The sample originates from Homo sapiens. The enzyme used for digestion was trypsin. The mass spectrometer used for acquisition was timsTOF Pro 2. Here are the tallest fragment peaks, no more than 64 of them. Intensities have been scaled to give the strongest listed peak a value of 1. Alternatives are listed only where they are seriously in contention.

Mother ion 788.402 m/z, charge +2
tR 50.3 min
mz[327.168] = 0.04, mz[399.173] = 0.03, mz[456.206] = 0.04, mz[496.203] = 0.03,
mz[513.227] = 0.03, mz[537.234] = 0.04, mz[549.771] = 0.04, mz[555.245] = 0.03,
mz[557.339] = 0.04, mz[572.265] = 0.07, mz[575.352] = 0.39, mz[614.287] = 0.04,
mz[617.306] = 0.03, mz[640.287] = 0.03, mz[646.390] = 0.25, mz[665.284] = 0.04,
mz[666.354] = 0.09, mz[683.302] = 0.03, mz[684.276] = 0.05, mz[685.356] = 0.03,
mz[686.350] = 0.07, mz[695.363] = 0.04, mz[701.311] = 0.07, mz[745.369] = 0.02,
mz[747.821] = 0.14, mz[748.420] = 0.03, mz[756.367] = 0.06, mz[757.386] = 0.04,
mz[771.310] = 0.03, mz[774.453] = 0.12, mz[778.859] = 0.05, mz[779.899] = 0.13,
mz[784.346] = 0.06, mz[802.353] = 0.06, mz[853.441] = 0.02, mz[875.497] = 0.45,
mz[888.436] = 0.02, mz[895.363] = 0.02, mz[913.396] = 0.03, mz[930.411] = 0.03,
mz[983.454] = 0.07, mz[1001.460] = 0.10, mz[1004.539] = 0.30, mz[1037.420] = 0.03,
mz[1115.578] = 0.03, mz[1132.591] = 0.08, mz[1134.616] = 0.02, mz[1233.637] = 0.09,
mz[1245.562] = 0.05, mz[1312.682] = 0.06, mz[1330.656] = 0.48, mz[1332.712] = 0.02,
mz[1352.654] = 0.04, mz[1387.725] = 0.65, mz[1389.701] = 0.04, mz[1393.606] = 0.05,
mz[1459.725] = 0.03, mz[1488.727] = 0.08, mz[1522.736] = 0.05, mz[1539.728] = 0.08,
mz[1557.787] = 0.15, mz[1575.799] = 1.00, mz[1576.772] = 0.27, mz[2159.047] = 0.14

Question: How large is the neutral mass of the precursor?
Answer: Computed: 1574.789 Da. Method: (m/z − 1.00728) × 2.

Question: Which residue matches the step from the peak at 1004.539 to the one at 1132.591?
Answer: Spacing 128.052 -> glutamine (Q), residue mass 128.059.

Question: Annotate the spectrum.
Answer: 575.35 [y5+] | 646.39 [y6+] | 774.45 [y7+] | 875.50 [y8+] | 1004.54 [y9+] | 1132.59 [y10+] | 1233.64 [y11+] | 1387.73 [y13+] | 572.27 [b6+] | 701.31 [b7+] | 802.35 [b8+] | 930.41 [b9+] | 1001.46 [b10+] | 1245.56 [b12+] | 1115.58 [y10-NH3+] | 1312.68 [y12-H2O+] | 685.36 [y13-H2O++] | 555.25 [b6-NH3+] | 683.30 [b7-H2O+] | 684.28 [b7-NH3+] | 784.35 [b8-H2O+] | 913.40 [b9-NH3+] | 983.45 [b10-H2O+] | 779.90 [precursor-NH3++] | 1575.80 [precursor+] | 456.21 [internal PTQE]

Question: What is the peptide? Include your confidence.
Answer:
1. STGPTQETQAPFIAK, probability 99%

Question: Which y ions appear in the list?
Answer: y5, y6, y7, y8, y9, y10, y11 and y13.

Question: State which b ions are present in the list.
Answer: b6, b7, b8, b9, b10 and b12.